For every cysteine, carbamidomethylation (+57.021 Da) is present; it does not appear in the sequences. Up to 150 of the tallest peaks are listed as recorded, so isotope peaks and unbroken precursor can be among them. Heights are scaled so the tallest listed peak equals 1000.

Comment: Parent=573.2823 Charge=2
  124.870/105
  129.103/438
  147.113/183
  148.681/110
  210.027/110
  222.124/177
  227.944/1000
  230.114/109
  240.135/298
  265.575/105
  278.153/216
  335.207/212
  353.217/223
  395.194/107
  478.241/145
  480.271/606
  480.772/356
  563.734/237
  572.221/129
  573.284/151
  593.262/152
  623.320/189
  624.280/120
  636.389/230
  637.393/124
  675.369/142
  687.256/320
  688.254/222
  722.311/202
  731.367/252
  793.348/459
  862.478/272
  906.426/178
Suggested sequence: (pyro)-QKLAEDAEMK
Confidence: firm
Modified residues: cyclisation to pyroglutamate on the N-terminus
Cleavages seen: 7 of 9
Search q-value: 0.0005
Precursor neutral mass: 1144.550 Da
Explained peaks: 147.11 = y1, 278.15 = y2, 478.24 = y4, 593.26 = y5, 722.31 = y6, 793.35 = y7, 906.43 = y8, 240.14 = b2, 353.22 = b3, 129.10 = y1-H2O, 222.12 = b2-H2O, 335.21 = b3-H2O, 573.28 = precursor(2+)

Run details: Organisms in this study: Mus musculus and Heterocephalus glaber. Sample details: extract: in-gel tryptic digest. Enzymatic digestion was performed using trypsin. Peptides were fragmented with HCD and the spectra were recorded on Orbitrap Exploris 480.